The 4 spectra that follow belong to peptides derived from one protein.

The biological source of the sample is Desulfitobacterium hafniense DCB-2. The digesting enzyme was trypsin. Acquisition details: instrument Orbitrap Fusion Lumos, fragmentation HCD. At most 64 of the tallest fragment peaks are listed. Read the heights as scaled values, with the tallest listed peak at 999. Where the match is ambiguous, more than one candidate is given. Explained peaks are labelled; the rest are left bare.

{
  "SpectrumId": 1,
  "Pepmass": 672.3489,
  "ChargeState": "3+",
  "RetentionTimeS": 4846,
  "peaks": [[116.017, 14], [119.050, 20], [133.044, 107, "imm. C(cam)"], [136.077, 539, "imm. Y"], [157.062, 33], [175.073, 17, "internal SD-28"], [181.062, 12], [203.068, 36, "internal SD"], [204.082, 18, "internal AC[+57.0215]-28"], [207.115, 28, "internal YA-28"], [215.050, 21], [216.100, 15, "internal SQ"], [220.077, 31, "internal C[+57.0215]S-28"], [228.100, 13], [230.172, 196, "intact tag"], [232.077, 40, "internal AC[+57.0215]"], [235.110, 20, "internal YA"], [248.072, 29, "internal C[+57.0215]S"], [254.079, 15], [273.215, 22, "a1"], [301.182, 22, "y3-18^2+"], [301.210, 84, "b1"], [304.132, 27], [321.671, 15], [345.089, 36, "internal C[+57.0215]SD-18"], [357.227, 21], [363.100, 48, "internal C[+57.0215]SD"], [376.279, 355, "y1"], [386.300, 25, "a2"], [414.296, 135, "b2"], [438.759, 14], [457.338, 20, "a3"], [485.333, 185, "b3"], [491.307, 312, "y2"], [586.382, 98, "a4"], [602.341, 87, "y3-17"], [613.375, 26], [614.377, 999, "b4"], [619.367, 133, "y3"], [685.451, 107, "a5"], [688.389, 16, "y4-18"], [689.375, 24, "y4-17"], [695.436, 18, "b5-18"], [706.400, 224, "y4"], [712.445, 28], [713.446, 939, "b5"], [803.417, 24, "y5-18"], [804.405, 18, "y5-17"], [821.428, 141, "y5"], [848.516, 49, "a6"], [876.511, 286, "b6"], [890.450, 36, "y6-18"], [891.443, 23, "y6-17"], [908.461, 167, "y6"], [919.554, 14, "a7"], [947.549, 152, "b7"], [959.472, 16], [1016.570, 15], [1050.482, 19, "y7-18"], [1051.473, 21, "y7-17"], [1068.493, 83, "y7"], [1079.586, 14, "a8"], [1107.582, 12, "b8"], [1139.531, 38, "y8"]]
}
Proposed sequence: [+229.1629]-ALAEVYAC[+57.0215]SDSQDK[+229.1629], very strong

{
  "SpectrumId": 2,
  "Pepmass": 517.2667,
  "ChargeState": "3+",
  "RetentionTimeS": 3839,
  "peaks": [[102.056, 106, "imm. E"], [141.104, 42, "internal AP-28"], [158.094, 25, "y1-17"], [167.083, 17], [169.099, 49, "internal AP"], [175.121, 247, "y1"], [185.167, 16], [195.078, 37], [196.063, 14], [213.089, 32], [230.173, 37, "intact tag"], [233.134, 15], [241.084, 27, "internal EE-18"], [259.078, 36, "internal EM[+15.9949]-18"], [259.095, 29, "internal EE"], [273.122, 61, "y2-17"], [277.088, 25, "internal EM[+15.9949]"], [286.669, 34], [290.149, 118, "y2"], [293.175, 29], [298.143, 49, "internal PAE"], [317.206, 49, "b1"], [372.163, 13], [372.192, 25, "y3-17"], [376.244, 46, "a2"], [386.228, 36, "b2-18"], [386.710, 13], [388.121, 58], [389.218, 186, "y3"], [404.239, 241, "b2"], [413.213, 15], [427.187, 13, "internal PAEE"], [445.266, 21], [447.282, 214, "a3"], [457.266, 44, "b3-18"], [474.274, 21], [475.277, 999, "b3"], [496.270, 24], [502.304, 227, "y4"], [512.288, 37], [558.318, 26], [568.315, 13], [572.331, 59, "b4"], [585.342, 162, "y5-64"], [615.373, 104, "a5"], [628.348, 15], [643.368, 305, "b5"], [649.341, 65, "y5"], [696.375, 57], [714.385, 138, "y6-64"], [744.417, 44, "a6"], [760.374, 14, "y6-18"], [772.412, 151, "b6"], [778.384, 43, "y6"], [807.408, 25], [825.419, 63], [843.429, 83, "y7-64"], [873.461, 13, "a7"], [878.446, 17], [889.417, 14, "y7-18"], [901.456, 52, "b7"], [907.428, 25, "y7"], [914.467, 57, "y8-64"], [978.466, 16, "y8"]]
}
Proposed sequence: [+229.1629]-SSAPAEEM[+15.9949]LVDR, very strong

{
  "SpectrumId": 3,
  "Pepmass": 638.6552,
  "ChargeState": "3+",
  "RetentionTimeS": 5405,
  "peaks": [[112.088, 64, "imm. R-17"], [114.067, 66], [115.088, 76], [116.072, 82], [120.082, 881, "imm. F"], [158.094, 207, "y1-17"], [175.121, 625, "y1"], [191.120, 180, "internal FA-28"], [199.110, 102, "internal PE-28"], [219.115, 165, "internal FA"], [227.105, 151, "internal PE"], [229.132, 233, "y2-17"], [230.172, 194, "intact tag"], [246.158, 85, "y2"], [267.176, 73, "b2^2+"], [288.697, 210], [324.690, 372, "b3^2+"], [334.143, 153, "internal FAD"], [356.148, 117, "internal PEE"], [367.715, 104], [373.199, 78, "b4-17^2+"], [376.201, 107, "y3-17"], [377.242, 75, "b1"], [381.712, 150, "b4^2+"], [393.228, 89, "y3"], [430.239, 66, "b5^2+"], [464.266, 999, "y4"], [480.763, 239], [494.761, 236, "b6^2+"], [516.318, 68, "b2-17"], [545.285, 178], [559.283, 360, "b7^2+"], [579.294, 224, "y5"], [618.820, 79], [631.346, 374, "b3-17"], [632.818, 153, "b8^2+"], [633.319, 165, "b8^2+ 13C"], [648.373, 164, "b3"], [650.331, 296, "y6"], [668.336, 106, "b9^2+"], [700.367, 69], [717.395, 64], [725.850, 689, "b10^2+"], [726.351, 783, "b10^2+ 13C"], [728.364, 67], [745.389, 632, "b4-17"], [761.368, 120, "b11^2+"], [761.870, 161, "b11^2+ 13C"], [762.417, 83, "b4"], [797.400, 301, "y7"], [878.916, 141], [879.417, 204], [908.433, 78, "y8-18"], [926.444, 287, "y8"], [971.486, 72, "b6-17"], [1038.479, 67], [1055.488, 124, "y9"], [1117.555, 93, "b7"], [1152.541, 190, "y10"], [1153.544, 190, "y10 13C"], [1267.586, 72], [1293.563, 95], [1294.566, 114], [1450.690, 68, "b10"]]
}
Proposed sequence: [+229.1629]-FRDNPEEFADAFAR, very strong

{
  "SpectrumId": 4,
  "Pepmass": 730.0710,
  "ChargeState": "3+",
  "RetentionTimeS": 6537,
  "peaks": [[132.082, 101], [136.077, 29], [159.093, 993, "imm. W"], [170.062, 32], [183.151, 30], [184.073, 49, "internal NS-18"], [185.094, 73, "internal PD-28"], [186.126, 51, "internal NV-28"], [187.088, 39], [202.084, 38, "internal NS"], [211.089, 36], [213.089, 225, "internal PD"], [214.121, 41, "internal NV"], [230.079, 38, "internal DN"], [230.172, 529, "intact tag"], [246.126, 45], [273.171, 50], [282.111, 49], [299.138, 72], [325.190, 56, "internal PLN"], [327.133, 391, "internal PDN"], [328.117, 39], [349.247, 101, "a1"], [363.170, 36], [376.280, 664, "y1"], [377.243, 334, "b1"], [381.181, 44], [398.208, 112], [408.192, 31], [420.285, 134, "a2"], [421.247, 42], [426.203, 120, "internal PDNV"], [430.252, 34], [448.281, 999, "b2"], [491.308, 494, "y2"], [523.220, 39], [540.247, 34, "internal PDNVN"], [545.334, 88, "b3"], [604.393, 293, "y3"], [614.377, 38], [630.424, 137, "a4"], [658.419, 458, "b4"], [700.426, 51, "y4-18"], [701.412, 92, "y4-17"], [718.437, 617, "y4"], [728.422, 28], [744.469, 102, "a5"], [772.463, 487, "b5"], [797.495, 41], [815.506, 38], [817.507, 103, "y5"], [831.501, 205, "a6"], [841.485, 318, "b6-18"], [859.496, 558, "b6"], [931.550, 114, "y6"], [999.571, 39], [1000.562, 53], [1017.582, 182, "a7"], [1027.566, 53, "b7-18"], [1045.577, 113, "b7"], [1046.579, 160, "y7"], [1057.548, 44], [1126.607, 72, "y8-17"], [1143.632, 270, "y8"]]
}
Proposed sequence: [+229.1629]-FAPLNSWPDNVNLDK[+229.1629], very strong

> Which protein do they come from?
Catalase-peroxidase (katG, Q24YU1).

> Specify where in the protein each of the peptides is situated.
FAPLNSWPDNVNLDK (117-131), FRDNPEEFADAFAR (387-400), SSAPAEEMLVDR (591-602), ALAEVYACSDSQDK (696-709).

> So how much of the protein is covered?
55 of 730 residues, which is 8%.